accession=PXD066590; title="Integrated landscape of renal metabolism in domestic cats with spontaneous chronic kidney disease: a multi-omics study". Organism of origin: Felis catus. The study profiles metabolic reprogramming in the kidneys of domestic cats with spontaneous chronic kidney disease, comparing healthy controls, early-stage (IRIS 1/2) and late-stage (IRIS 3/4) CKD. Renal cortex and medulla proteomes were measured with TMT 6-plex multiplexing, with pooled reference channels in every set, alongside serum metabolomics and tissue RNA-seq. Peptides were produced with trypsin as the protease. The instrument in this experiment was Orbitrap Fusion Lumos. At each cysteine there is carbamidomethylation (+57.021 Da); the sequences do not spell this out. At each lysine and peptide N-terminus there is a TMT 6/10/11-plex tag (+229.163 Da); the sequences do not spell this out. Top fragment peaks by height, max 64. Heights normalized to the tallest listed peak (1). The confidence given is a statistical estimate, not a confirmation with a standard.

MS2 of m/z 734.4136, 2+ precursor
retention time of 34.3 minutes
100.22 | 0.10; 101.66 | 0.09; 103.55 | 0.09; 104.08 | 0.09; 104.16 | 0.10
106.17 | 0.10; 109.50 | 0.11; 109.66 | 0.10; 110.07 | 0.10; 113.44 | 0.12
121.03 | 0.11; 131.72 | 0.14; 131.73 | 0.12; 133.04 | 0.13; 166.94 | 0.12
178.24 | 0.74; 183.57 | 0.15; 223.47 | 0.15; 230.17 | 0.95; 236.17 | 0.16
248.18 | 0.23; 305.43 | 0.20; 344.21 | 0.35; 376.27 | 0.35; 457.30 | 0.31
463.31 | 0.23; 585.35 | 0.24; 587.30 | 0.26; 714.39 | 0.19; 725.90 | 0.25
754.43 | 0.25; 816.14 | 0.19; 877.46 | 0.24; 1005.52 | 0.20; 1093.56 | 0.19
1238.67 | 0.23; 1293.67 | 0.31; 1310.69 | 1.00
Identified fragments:
ion	m/z
y1 +K	376.27
y4 +YNT	754.43
b2 +QV	457.30
b3 +Q	585.35
b4 +E	714.39
b5 +Y	877.46
y7-NH3	1093.56
parent-NH3^2+	725.90
whole tag	230.17
Best match: QVQEYNTK
Estimated probability: 95%
Chemical formula: C59[13C]8H108N14[15N]2O20 | Theoretical neutral mass: 1466.8135 Da | Intensity explained: 33% | Protein's organism: Felis catus